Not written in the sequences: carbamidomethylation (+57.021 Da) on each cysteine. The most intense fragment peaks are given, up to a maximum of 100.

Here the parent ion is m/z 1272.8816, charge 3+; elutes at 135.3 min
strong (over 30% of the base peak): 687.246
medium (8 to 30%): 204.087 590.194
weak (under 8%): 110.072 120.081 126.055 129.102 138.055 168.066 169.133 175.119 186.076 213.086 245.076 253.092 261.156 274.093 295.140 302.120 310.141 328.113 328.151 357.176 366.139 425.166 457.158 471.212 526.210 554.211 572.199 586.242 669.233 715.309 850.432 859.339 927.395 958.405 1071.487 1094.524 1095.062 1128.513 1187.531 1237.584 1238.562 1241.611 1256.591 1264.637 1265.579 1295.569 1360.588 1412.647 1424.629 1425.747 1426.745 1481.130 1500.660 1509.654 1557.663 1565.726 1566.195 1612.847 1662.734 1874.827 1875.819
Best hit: FWHDSDAVLGHFSYPDPSQWTDEELGIPPDDED (90%)
PTMs: none
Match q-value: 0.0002
Protein's organism: Mus musculus
Precursor neutral mass: 3815.623 Da
Labelled peaks: 110.072 is H immonium, 120.081 is F immonium, 213.086 is PD internal, 245.076 is y2-H2O, 253.092 is HD internal, 310.141 is PDP internal, 328.113 is PDD internal, 425.166 is PPDD internal, 457.158 is PDDE internal, 471.212 is b3, 554.211 is PPDDE internal, 586.242 is b4, 590.194 is y5, 669.233 is y6-H2O, 687.246 is y6, 715.309 is PSQWTD internal, 859.339 is b7, 958.405 is b8, 1071.487 is b9, 1128.513 is b10, 1237.584 is a11, 1265.579 is b11, 1412.647 is b12, 1500.660 is b26-NH3(2+), 1662.734 is b14, 1874.827 is b16, 1875.819 is b16 13C

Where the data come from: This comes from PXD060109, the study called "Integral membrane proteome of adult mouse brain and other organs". Sample from Mus musculus. The digestion used trypsin.